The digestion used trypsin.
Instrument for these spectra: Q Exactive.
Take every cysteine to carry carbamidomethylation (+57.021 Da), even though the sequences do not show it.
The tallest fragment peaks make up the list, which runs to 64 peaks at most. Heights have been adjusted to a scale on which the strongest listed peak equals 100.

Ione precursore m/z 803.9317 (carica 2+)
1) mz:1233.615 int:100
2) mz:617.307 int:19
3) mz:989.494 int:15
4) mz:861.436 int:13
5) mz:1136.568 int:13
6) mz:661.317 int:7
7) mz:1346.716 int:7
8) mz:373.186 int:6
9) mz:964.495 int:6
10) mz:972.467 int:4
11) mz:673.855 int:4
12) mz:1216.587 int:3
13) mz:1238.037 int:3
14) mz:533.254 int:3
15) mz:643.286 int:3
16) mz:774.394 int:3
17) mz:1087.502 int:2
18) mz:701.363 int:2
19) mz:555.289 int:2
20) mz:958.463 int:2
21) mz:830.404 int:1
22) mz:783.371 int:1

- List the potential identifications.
  FLIPFQSIQEQEK
Estimated probability: 0.99
Runners-up: none found

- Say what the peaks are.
  internal PFQ at 373.186 | y4 at 533.254 | y10++ at 617.307 | y5 at 661.317 | y11++ at 673.855 | internal PFQSIQ at 701.363 | y6 at 774.394 | y7 at 861.436 | y8-NH3 at 972.467 | y8 at 989.494 | y9 at 1136.568 | y10-NH3 at 1216.587 | y10 at 1233.615 | y11 at 1346.716

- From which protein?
  DNA-directed RNA polymerase subunit beta'' (rpoC2, P56764), residues 577 to 589.

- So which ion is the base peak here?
  The peak at m/z 1233.615 is the ion y10, which here means the last 10 residues (PFQSIQEQEK), charge 1+.